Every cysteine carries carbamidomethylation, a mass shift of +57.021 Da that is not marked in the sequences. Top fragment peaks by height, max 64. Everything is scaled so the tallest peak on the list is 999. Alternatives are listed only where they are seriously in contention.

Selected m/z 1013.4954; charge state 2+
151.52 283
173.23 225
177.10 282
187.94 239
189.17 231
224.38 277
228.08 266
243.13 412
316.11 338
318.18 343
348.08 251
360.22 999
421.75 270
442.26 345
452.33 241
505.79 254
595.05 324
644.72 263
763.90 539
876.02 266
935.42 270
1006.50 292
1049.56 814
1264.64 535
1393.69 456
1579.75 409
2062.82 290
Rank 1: GFLEGEESQGYQELVAAAK - 90%
Precursor error: +3.5 ppm
Explained intensity: 51%
Bond coverage: 6 of 18
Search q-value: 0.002
Protein: Endoplasmic reticulum resident protein 27 (erp27, A0A671YHN1)
Species: Sparus aurata
Matched peaks: 177.10 = a2+; 243.13 = int(LE); 316.11 = int(EGE); 318.18 = b3+; 360.22 = y4+; 442.26 = y5-NH3+; 1049.56 = y10+; 1264.64 = y12+; 1393.69 = y13+; 1579.75 = y15+

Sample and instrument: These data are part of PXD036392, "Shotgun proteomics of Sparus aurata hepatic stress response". The sample was prepared from Sparus aurata. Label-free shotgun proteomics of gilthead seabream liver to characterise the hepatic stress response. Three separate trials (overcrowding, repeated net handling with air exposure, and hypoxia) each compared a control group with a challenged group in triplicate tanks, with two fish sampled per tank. Recorded for this sample: material: liver; trial: overcrowding; time: 54 days. The protein sample was treated with trypsin for digestion. Recorded on Q Exactive.